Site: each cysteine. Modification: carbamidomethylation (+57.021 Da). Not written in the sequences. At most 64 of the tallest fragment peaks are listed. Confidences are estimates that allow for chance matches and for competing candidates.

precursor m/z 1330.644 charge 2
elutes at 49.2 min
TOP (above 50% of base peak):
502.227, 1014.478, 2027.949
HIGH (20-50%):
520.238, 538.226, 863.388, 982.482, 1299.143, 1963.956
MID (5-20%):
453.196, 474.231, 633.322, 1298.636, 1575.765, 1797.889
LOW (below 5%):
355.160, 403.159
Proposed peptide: ADFSVIPPEEPATSEKVPIDSEM(ox)R
Probability correct: 0.60
Measured neutral mass: 2659.273 Da
Labelled peaks: 538.226 y4, 863.388 y7 +PID, 1575.765 y14, 2027.949 y18, 1014.478 y18²⁺, 520.238 b5, 633.322 b6 +I, 1797.889 b17, 474.231 y4-CH4SO, 1963.956 y18-CH4SO, 982.482 y18-CH4SO²⁺, 403.159 b4-H2O, 502.227 b5-H2O, 1298.636 precursor-CH4SO²⁺, 453.196 internal-PPEE, 1299.143 precursor-CH4SO²⁺ iso1

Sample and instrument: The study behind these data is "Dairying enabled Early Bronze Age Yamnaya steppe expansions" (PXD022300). Recorded for this sample: organism: Homo sapiens; material: dental calculus (ancient). The peptides come from proteins digested with trypsin. Mass spectrometer used: Q Exactive HF.